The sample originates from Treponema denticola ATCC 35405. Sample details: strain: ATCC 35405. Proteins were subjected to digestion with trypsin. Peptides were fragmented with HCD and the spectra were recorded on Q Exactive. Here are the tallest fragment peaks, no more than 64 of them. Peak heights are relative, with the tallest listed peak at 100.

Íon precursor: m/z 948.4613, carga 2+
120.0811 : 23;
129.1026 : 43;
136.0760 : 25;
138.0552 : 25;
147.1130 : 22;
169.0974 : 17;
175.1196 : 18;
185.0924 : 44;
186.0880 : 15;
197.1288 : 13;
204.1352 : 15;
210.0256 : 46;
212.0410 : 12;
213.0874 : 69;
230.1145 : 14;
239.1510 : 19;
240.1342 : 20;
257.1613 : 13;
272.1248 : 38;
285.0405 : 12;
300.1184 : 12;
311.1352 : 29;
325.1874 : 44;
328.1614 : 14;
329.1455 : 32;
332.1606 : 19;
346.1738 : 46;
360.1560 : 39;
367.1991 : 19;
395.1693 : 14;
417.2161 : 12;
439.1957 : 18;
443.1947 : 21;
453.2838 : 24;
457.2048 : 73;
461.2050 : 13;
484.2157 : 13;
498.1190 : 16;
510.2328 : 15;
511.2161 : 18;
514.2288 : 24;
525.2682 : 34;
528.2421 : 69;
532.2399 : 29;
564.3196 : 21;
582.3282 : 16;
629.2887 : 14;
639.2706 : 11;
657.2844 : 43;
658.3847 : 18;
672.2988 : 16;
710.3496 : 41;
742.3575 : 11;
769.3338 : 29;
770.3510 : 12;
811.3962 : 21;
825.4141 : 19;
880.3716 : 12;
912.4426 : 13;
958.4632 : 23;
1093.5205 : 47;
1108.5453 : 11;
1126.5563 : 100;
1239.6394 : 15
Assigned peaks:
| m/z | ion |
|---|---|
| 147.1130 | y(1) |
| 204.1352 | y(2) |
| 367.1991 | y(3) |
| 525.2682 | y(5) |
| 710.3496 | y(7) |
| 811.3962 | y(8) |
| 958.4632 | y(9) |
| 1126.5563 | y(11) |
| 1239.6394 | y(12) |
| 185.0924 | b(2) |
| 272.1248 | b(3) |
| 329.1455 | b(4) |
| 457.2048 | b(5) |
| 528.2421 | b(6) |
| 657.2844 | b(7) |
| 129.1026 | y(1)-18 |
| 1108.5453 | y(11)-18 |
| 311.1352 | b(4)-18 |
| 439.1957 | b(5)-18 |
| 510.2328 | b(6)-18 |
| 511.2161 | b(6)-17 |
| 639.2706 | b(7)-18 |
| 629.2887 | a(7) |
| 169.0974 | int(PA) |
| 186.0880 | int(GQ) |
| 417.2161 | int(PAFT) |
| 120.0811 | imm(F) |
| 136.0760 | imm(Y) |
Top hit: [Delta:H(2)C(2)]-TGSGQAELPAFTGQGTYGK
How sure: 90%
Modified residues: an acetaldehyde adduct on the N-terminus; Mass error: +1.0 ppm; Backbone bonds with an ion: 14 of 18; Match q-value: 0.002; Measured neutral mass: 1894.908 Da